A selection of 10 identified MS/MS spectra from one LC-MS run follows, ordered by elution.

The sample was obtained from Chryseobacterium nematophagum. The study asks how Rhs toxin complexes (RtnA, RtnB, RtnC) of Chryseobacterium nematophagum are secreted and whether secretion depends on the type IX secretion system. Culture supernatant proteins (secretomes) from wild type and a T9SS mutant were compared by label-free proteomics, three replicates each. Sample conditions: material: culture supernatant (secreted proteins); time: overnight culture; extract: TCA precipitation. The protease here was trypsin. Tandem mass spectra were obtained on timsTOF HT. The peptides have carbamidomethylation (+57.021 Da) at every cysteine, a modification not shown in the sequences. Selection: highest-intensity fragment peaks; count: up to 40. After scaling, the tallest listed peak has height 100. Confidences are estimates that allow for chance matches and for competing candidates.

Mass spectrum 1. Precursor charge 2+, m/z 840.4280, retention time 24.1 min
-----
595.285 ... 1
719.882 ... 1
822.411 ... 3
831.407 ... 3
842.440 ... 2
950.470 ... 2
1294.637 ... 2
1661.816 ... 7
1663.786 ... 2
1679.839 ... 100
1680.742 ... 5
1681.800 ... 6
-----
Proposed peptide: NGTITDKQNIEAGYR
Match confidence: very likely
Peak annotations:
-----
595.285 ... 1 = y5
719.882 ... 1 = unassigned
822.411 ... 3 = y7
831.407 ... 3 = prec-H2O++
842.440 ... 2 = unassigned
950.470 ... 2 = y8
1294.637 ... 2 = y11
1661.816 ... 7 = unassigned
1663.786 ... 2 = unassigned
1679.839 ... 100 = prec
1680.742 ... 5 = unassigned
1681.800 ... 6 = unassigned
-----

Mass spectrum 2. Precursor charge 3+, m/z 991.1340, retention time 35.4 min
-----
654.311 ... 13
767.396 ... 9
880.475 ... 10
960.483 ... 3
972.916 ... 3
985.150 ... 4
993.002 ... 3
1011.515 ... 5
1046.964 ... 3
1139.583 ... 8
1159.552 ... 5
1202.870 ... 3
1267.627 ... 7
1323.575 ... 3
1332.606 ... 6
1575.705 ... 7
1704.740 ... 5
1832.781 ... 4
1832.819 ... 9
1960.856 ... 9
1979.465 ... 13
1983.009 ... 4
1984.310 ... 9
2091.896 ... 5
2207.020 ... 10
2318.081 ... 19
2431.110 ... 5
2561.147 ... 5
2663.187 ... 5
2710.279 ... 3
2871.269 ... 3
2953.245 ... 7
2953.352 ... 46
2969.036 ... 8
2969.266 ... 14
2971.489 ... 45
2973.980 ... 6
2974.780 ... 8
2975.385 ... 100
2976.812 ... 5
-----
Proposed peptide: VYDEKEKYNYNEEQQMLLNETYK
Match confidence: very likely
Peak annotations:
-----
654.311 ... 13 = y5
767.396 ... 9 = y6
880.475 ... 10 = y7
960.483 ... 3 = unassigned
972.916 ... 3 = unassigned
985.150 ... 4 = unassigned
993.002 ... 3 = unassigned
1011.515 ... 5 = y8
1046.964 ... 3 = unassigned
1139.583 ... 8 = y9
1159.552 ... 5 = b18++
1202.870 ... 3 = unassigned
1267.627 ... 7 = y10
1323.575 ... 3 = unassigned
1332.606 ... 6 = b10
1575.705 ... 7 = b12
1704.740 ... 5 = b13
1832.781 ... 4 = b14
1832.819 ... 9 = unassigned
1960.856 ... 9 = b15
1979.465 ... 13 = unassigned
1983.009 ... 4 = unassigned
1984.310 ... 9 = unassigned
2091.896 ... 5 = b16
2207.020 ... 10 = unassigned
2318.081 ... 19 = b18
2431.110 ... 5 = unassigned
2561.147 ... 5 = b20
2663.187 ... 5 = unassigned
2710.279 ... 3 = unassigned
2871.269 ... 3 = unassigned
2953.245 ... 7 = unassigned
2953.352 ... 46 = unassigned
2969.036 ... 8 = unassigned
2969.266 ... 14 = unassigned
2971.489 ... 45 = unassigned
2973.980 ... 6 = unassigned
2974.780 ... 8 = unassigned
2975.385 ... 100 = unassigned
2976.812 ... 5 = unassigned
-----

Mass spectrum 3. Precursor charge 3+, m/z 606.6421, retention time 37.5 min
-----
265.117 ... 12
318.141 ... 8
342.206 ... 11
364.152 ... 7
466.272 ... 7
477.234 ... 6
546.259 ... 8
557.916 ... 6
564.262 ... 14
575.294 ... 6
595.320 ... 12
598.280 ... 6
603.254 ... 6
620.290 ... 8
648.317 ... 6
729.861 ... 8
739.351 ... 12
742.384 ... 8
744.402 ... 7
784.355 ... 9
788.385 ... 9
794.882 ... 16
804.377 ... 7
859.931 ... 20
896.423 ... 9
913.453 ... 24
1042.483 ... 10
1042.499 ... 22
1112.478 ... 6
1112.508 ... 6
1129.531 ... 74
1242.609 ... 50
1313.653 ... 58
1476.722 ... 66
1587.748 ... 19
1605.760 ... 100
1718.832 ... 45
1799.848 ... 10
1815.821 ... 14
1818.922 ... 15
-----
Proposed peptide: VLEYALSEGNFEYRK
Match confidence: near certain
Peak annotations:
-----
265.117 ... 12 = unassigned
318.141 ... 8 = unassigned
342.206 ... 11 = b3
364.152 ... 7 = internal-EYA
466.272 ... 7 = y3
477.234 ... 6 = internal-LEYA
546.259 ... 8 = unassigned
557.916 ... 6 = unassigned
564.262 ... 14 = unassigned
575.294 ... 6 = unassigned
595.320 ... 12 = y4
598.280 ... 6 = unassigned
603.254 ... 6 = unassigned
620.290 ... 8 = unassigned
648.317 ... 6 = y11-H2O++
729.861 ... 8 = y12-H2O++
739.351 ... 12 = unassigned
742.384 ... 8 = y5
744.402 ... 7 = unassigned
784.355 ... 9 = unassigned
788.385 ... 9 = unassigned
794.882 ... 16 = y13-NH3++
804.377 ... 7 = unassigned
859.931 ... 20 = y14++
896.423 ... 9 = y7-NH3
913.453 ... 24 = y7
1042.483 ... 10 = unassigned
1042.499 ... 22 = y8
1112.478 ... 6 = unassigned
1112.508 ... 6 = y9-NH3
1129.531 ... 74 = y9
1242.609 ... 50 = y10
1313.653 ... 58 = y11
1476.722 ... 66 = y12
1587.748 ... 19 = y13-H2O
1605.760 ... 100 = y13
1718.832 ... 45 = y14
1799.848 ... 10 = unassigned
1815.821 ... 14 = unassigned
1818.922 ... 15 = unassigned
-----

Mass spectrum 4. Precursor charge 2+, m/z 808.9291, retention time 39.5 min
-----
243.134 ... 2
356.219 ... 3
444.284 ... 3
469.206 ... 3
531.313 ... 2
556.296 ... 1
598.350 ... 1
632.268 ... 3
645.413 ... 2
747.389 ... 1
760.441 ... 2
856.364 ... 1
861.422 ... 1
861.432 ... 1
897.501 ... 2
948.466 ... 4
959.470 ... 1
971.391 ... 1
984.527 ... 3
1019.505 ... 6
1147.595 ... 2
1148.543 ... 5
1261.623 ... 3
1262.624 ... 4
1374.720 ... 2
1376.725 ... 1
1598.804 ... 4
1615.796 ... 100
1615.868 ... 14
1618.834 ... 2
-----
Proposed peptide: LELLEASNSESPISK
Match confidence: near certain
Protein match: Methylmalonyl-CoA epimerase (mce, A0A3M7LE78)
Peak annotations:
-----
243.134 ... 2 = b2
356.219 ... 3 = b3
444.284 ... 3 = y4
469.206 ... 3 = unassigned
531.313 ... 2 = y5
556.296 ... 1 = unassigned
598.350 ... 1 = b5
632.268 ... 3 = unassigned
645.413 ... 2 = unassigned
747.389 ... 1 = y7
760.441 ... 2 = unassigned
856.364 ... 1 = unassigned
861.422 ... 1 = unassigned
861.432 ... 1 = y8
897.501 ... 2 = unassigned
948.466 ... 4 = y9
959.470 ... 1 = unassigned
971.391 ... 1 = unassigned
984.527 ... 3 = unassigned
1019.505 ... 6 = y10
1147.595 ... 2 = unassigned
1148.543 ... 5 = y11
1261.623 ... 3 = y12
1262.624 ... 4 = y12 iso1
1374.720 ... 2 = y13
1376.725 ... 1 = unassigned
1598.804 ... 4 = unassigned
1615.796 ... 100 = unassigned
1615.868 ... 14 = unassigned
1618.834 ... 2 = unassigned
-----

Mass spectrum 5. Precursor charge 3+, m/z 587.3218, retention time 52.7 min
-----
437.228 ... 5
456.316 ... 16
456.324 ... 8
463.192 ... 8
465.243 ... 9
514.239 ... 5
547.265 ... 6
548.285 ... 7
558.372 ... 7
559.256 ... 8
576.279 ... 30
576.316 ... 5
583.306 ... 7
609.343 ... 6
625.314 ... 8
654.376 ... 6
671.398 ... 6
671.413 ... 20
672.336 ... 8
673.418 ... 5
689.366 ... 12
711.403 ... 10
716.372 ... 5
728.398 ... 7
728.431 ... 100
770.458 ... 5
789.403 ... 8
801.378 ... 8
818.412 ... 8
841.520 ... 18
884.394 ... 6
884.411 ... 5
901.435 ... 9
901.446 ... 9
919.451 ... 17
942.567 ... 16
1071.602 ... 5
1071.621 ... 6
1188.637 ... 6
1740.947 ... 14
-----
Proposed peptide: YANNILETIGNTPLVK
Match confidence: near certain
Protein match: Pyridoxal-phosphate dependent enzyme (D1631_07835, A0A3M7TI18)
Peak annotations:
-----
437.228 ... 5 = unassigned
456.316 ... 16 = y4
456.324 ... 8 = unassigned
463.192 ... 8 = b4
465.243 ... 9 = unassigned
514.239 ... 5 = unassigned
547.265 ... 6 = unassigned
548.285 ... 7 = a5
558.372 ... 7 = unassigned
559.256 ... 8 = b5-NH3
576.279 ... 30 = b5
576.316 ... 5 = unassigned
583.306 ... 7 = unassigned
609.343 ... 6 = unassigned
625.314 ... 8 = unassigned
654.376 ... 6 = y6-NH3
671.398 ... 6 = unassigned
671.413 ... 20 = y6
672.336 ... 8 = b6-NH3
673.418 ... 5 = unassigned
689.366 ... 12 = b6
711.403 ... 10 = y7-NH3
716.372 ... 5 = unassigned
728.398 ... 7 = unassigned
728.431 ... 100 = y7
770.458 ... 5 = unassigned
789.403 ... 8 = unassigned
801.378 ... 8 = b7-NH3
818.412 ... 8 = b7
841.520 ... 18 = y8
884.394 ... 6 = unassigned
884.411 ... 5 = unassigned
901.435 ... 9 = unassigned
901.446 ... 9 = b8-H2O
919.451 ... 17 = b8
942.567 ... 16 = y9
1071.602 ... 5 = y10
1071.621 ... 6 = unassigned
1188.637 ... 6 = unassigned
1740.947 ... 14 = unassigned
-----

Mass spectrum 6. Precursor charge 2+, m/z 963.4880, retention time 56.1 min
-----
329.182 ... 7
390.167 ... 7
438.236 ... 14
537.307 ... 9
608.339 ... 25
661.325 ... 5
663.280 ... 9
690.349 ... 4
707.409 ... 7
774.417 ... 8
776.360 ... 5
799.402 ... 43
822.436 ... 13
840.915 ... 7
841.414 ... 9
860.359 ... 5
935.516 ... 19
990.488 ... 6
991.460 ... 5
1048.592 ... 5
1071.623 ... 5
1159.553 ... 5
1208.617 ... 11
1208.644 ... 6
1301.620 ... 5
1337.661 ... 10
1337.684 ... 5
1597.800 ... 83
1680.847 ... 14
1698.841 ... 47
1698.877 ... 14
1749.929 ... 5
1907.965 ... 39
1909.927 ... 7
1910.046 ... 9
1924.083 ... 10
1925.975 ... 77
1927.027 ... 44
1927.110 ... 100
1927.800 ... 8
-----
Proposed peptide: LNTPYECILDVAVQYK
Match confidence: near certain
Protein match: Peptidase M14 (D1632_11785, A0A3M7L9T9)
Peak annotations:
-----
329.182 ... 7 = b3
390.167 ... 7 = internal-PYE
438.236 ... 14 = y3
537.307 ... 9 = y4
608.339 ... 25 = y5
661.325 ... 5 = unassigned
663.280 ... 9 = internal-PYECI
690.349 ... 4 = unassigned
707.409 ... 7 = y6
774.417 ... 8 = unassigned
776.360 ... 5 = unassigned
799.402 ... 43 = y13++
822.436 ... 13 = y7
840.915 ... 7 = y14-H2O++
841.414 ... 9 = y14-NH3++
860.359 ... 5 = b7-H2O
935.516 ... 19 = y8
990.488 ... 6 = unassigned
991.460 ... 5 = b8
1048.592 ... 5 = y9
1071.623 ... 5 = unassigned
1159.553 ... 5 = unassigned
1208.617 ... 11 = unassigned
1208.644 ... 6 = y10
1301.620 ... 5 = b11-NH3
1337.661 ... 10 = unassigned
1337.684 ... 5 = y11
1597.800 ... 83 = y13
1680.847 ... 14 = y14-H2O
1698.841 ... 47 = y14
1698.877 ... 14 = unassigned
1749.929 ... 5 = unassigned
1907.965 ... 39 = unassigned
1909.927 ... 7 = unassigned
1910.046 ... 9 = unassigned
1924.083 ... 10 = unassigned
1925.975 ... 77 = prec
1927.027 ... 44 = unassigned
1927.110 ... 100 = unassigned
1927.800 ... 8 = unassigned
-----

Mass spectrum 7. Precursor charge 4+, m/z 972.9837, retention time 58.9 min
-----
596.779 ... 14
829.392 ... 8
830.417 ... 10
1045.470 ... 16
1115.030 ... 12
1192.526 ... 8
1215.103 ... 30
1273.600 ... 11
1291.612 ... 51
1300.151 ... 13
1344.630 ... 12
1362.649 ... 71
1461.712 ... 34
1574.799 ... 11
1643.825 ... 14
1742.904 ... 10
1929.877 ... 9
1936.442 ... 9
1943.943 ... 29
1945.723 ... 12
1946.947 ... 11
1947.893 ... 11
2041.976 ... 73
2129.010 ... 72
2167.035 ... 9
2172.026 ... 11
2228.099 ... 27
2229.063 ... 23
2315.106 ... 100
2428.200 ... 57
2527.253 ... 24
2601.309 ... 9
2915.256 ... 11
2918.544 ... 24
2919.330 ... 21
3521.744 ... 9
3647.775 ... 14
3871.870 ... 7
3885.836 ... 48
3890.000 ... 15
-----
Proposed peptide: QIEETDLSEFVAVLSVSPYYNKPNQEGLYQHYK
Match confidence: very likely
Protein match: 4-hydroxy-tetrahydrodipicolinate synthase (dapA, A0A3M7LAL7)
Peak annotations:
-----
596.779 ... 14 = unassigned
829.392 ... 8 = b7
830.417 ... 10 = unassigned
1045.470 ... 16 = b9
1115.030 ... 12 = unassigned
1192.526 ... 8 = b10
1215.103 ... 30 = unassigned
1273.600 ... 11 = b11-H2O
1291.612 ... 51 = b11
1300.151 ... 13 = unassigned
1344.630 ... 12 = b12-H2O
1362.649 ... 71 = b12
1461.712 ... 34 = b13
1574.799 ... 11 = b14
1643.825 ... 14 = b15-H2O
1742.904 ... 10 = b16-H2O
1929.877 ... 9 = unassigned
1936.442 ... 9 = unassigned
1943.943 ... 29 = unassigned
1945.723 ... 12 = unassigned
1946.947 ... 11 = unassigned
1947.893 ... 11 = unassigned
2041.976 ... 73 = y16
2129.010 ... 72 = y17
2167.035 ... 9 = unassigned
2172.026 ... 11 = unassigned
2228.099 ... 27 = y18
2229.063 ... 23 = unassigned
2315.106 ... 100 = y19
2428.200 ... 57 = y20
2527.253 ... 24 = y21
2601.309 ... 9 = unassigned
2915.256 ... 11 = unassigned
2918.544 ... 24 = unassigned
2919.330 ... 21 = unassigned
3521.744 ... 9 = unassigned
3647.775 ... 14 = y31
3871.870 ... 7 = unassigned
3885.836 ... 48 = unassigned
3890.000 ... 15 = unassigned
-----

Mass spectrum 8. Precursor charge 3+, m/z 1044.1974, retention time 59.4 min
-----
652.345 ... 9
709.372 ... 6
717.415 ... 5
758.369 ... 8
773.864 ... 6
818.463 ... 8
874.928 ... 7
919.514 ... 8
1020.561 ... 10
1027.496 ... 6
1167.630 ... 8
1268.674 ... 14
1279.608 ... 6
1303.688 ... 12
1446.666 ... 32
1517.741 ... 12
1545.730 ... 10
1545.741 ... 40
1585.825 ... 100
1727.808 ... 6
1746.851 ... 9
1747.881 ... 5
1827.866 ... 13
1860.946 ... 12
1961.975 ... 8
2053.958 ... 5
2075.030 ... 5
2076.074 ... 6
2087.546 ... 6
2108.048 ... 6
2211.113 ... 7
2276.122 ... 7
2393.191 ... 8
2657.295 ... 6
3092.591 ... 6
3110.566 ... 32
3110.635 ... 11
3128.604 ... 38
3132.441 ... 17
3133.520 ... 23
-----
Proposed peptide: QALSNHELYEFGGVPANPEYEVLVDALR
Match confidence: very likely
Protein match: Iron-containing alcohol dehydrogenase (D1632_09265, A0A3M7LAL8)
Peak annotations:
-----
652.345 ... 9 = y11++
709.372 ... 6 = y12++
717.415 ... 5 = unassigned
758.369 ... 8 = unassigned
773.864 ... 6 = unassigned
818.463 ... 8 = unassigned
874.928 ... 7 = unassigned
919.514 ... 8 = unassigned
1020.561 ... 10 = unassigned
1027.496 ... 6 = b19++
1167.630 ... 8 = unassigned
1268.674 ... 14 = unassigned
1279.608 ... 6 = b23++
1303.688 ... 12 = y11
1446.666 ... 32 = b13
1517.741 ... 12 = a14
1545.730 ... 10 = b14
1545.741 ... 40 = unassigned
1585.825 ... 100 = y14
1727.808 ... 6 = unassigned
1746.851 ... 9 = unassigned
1747.881 ... 5 = unassigned
1827.866 ... 13 = b17
1860.946 ... 12 = unassigned
1961.975 ... 8 = unassigned
2053.958 ... 5 = b19
2075.030 ... 5 = y19
2076.074 ... 6 = unassigned
2087.546 ... 6 = unassigned
2108.048 ... 6 = unassigned
2211.113 ... 7 = unassigned
2276.122 ... 7 = unassigned
2393.191 ... 8 = unassigned
2657.295 ... 6 = b24
3092.591 ... 6 = unassigned
3110.566 ... 32 = unassigned
3110.635 ... 11 = unassigned
3128.604 ... 38 = unassigned
3132.441 ... 17 = unassigned
3133.520 ... 23 = unassigned
-----
Probably co-isolated: SKLDDAQIVNAVENSYLTFTTTPTATSLK (3+, m/z 1043.54): y7 717.415, b7 758.369, y8 818.463, y9 919.514, y10 1020.561, y11 1167.630, y12 1268.674, b18 1961.975

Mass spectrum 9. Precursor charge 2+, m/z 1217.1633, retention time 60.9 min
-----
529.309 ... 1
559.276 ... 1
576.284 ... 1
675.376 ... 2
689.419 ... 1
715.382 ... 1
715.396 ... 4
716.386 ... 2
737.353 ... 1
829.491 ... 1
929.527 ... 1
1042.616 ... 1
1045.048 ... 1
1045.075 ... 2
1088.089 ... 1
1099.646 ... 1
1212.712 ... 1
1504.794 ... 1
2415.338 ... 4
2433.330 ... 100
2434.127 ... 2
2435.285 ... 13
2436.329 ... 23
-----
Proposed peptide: FIDVTVAQAEFLGLTIPDKDLK
Match confidence: very likely
Peak annotations:
-----
529.309 ... 1 = unassigned
559.276 ... 1 = unassigned
576.284 ... 1 = unassigned
675.376 ... 2 = b6
689.419 ... 1 = unassigned
715.382 ... 1 = unassigned
715.396 ... 4 = y6
716.386 ... 2 = unassigned
737.353 ... 1 = unassigned
829.491 ... 1 = unassigned
929.527 ... 1 = y8
1042.616 ... 1 = y9
1045.048 ... 1 = unassigned
1045.075 ... 2 = unassigned
1088.089 ... 1 = unassigned
1099.646 ... 1 = y10
1212.712 ... 1 = y11
1504.794 ... 1 = b14
2415.338 ... 4 = unassigned
2433.330 ... 100 = prec
2434.127 ... 2 = unassigned
2435.285 ... 13 = unassigned
2436.329 ... 23 = unassigned
-----

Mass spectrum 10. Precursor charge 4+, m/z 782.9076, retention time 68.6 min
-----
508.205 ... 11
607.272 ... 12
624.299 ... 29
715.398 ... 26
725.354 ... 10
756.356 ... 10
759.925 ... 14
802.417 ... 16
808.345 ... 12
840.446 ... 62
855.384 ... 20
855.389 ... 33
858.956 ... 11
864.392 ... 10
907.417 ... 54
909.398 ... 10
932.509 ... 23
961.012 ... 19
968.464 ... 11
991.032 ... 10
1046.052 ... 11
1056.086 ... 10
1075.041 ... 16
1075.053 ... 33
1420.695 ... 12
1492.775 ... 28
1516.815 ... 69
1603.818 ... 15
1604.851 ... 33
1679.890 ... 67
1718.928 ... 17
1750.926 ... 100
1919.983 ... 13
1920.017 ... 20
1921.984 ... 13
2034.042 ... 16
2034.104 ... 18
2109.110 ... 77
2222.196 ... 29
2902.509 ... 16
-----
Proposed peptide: SFGSEVSNVISSALAYSNGLQDHHILAAIK
Match confidence: very likely
Peak annotations:
-----
508.205 ... 11 = b5
607.272 ... 12 = b6
624.299 ... 29 = unassigned
715.398 ... 26 = y13++
725.354 ... 10 = unassigned
756.356 ... 10 = unassigned
759.925 ... 14 = unassigned
802.417 ... 16 = unassigned
808.345 ... 12 = b8
840.446 ... 62 = y15++
855.384 ... 20 = unassigned
855.389 ... 33 = unassigned
858.956 ... 11 = unassigned
864.392 ... 10 = unassigned
907.417 ... 54 = b9
909.398 ... 10 = unassigned
932.509 ... 23 = y17++
961.012 ... 19 = unassigned
968.464 ... 11 = unassigned
991.032 ... 10 = unassigned
1046.052 ... 11 = y20-H2O++
1056.086 ... 10 = unassigned
1075.041 ... 16 = unassigned
1075.053 ... 33 = unassigned
1420.695 ... 12 = unassigned
1492.775 ... 28 = unassigned
1516.815 ... 69 = y14
1603.818 ... 15 = unassigned
1604.851 ... 33 = unassigned
1679.890 ... 67 = y15
1718.928 ... 17 = unassigned
1750.926 ... 100 = y16
1919.983 ... 13 = unassigned
1920.017 ... 20 = unassigned
1921.984 ... 13 = unassigned
2034.042 ... 16 = unassigned
2034.104 ... 18 = unassigned
2109.110 ... 77 = y20
2222.196 ... 29 = y21
2902.509 ... 16 = unassigned
-----